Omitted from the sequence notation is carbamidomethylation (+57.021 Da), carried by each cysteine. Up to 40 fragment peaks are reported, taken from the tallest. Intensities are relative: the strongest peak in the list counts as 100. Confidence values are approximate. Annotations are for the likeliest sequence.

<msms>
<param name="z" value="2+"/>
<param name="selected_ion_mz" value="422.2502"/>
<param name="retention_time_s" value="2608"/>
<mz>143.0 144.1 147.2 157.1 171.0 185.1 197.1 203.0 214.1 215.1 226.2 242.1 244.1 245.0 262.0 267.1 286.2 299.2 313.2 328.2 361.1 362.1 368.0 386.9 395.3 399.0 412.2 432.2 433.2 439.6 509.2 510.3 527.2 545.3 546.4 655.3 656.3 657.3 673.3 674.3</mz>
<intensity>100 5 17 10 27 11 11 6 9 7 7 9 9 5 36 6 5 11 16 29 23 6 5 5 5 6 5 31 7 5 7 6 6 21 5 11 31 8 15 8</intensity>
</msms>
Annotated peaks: y1 at 147.2, y2 at 262.0, y3 at 361.1, y4 at 432.2, y5 at 545.3, y6 at 673.3, b2 at 171.0, b3 at 299.2, b4 at 412.2, y2-H2O at 244.1, y5-H2O at 527.2, y6-H2O at 655.3, y6-NH3 at 656.3, y6-H2O(2+) at 328.2, b4-NH3 at 395.3, a2 at 143.0, y3 M+1 at 362.1, y4 M+1 at 433.2, y5 M+1 at 546.4, y6-NH3 M+1 at 657.3, y6 M+1 at 674.3
Peptide: GIQLAVDK [near certain, 99%]
Calculated monoisotopic mass: 842.4862 Da
Precursor mass error: -0.4 ppm
Bonds covered: 6 of 7
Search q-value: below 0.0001
From protein: Chaperonin GroEL (groEL, D6GT67)
Residues: 118-125
Observed mass: 842.486 Da
Order taken from the database: G1-I2

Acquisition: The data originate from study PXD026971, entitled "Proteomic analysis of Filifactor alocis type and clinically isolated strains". Sample source (organism): Filifactor alocis. Conditions of this sample: material: cells; medium: fastidious anaerobe agar; time: 3 days; extract: tryptic digest (PreOmics iST). The digest was prepared with trypsin. Recorded with HCD fragmentation (instrument: Orbitrap Fusion). Low-resolution MS/MS; allow 0.5 m/z on fragment masses.